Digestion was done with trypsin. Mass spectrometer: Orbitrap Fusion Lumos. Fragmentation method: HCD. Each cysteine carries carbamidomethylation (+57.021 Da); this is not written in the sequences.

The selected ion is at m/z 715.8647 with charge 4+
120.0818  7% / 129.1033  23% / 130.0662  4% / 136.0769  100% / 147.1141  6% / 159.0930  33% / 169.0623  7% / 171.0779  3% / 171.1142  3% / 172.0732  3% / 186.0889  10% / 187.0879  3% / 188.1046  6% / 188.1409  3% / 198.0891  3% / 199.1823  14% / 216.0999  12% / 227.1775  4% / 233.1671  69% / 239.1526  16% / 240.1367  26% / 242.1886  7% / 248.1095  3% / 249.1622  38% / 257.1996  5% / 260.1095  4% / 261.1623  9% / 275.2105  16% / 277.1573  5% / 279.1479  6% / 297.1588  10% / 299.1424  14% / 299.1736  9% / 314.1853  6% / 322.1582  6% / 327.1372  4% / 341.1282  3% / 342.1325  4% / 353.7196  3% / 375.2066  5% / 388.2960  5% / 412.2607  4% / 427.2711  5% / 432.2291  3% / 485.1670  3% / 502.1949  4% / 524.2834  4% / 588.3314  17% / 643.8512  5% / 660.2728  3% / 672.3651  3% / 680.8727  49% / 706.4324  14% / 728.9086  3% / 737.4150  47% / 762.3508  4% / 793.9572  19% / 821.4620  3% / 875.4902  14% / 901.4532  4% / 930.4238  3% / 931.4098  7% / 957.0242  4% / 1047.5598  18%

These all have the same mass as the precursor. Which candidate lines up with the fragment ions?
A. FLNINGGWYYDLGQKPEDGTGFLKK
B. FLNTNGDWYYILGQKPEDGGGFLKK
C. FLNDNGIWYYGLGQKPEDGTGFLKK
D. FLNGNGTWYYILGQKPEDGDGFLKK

Option B.

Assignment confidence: almost certain
Peak annotations: Imm-Y 136.0769, a2 233.1671, y13(2+) 680.8727, y14(2+) 737.4150, int YI-CO 249.1622, Imm-W 159.0930, y1-H2O 129.1033, y15(2+) 793.9572, y10 1047.5598, y11(2+) 588.3314, y2 275.2105, int IL-CO 199.1823, int YY-CO 299.1424, y7 706.4324, y16(2+) 875.4902, int NT 216.0999, int GQ 186.0889, int LGQ 299.1736, b2 261.1623, int LK 242.1886, Imm-F 120.0818, b8-NH3 931.4098, int NT-CO 188.1046, y1 147.1141, int GQK 314.1853, y3 388.2960, y12-NH3(2+) 643.8512, int LGQK 427.2711, int YI 277.1573, b3 375.2066, y2-H2O 257.1996, int IL 227.1775, b7 762.3508, y10(2+) 524.2834, y17(2+) 957.0242, int ILGQ 412.2607, int PED 342.1325, int YY 327.1372, y8 821.4620, int NG 172.0732, y14-NH3(2+) 728.9086, int NT-H2O 198.0891, b8-H2O 930.4238, y7(2+) 353.7196, y13-NH3(2+) 672.3651, int LG 171.1142